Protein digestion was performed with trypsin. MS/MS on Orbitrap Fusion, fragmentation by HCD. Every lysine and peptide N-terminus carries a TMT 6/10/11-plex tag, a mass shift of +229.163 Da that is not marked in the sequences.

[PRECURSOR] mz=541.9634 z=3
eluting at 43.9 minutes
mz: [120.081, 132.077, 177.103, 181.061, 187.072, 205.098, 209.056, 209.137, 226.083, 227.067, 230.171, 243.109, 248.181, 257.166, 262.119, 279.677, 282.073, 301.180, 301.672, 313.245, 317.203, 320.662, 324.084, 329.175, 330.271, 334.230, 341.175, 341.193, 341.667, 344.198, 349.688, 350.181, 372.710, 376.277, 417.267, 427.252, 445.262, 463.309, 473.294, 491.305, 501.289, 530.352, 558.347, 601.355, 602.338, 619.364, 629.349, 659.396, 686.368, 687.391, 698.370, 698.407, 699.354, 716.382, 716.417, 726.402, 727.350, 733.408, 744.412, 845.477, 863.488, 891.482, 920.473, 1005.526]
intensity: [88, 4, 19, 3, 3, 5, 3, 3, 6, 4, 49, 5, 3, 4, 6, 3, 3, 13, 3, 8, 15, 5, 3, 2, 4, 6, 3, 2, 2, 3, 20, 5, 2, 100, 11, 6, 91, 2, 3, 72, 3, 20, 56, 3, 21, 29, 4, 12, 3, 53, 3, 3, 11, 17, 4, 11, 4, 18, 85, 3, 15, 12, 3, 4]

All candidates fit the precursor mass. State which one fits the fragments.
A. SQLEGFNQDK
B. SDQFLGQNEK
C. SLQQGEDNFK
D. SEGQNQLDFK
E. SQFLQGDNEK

Select A (SQLEGFNQDK).

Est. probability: 99%
Peak assignments: 376.28: y1, 491.31: y2, 619.36: y3, 733.41: y4, 317.20: b1, 445.26: b2, 558.35: b3, 687.39: b4, 744.41: b5, 891.48: b6, 1005.53: b7, 473.29: y2-18, 601.36: y3-18, 602.34: y3-17, 301.18: y3-18(2+), 301.67: y3-17(2+), 716.38: y4-17, 920.47: y6-17, 427.25: b2-18, 726.40: b5-18, 417.27: a2, 530.35: a3, 659.40: a4, 716.42: a5, 863.49: a6, 177.10: GF-28 internal, 187.07: EG internal, 205.10: GF internal, 243.11: NQ internal, 262.12: FN internal, 120.08: F immonium, 230.17: tag ion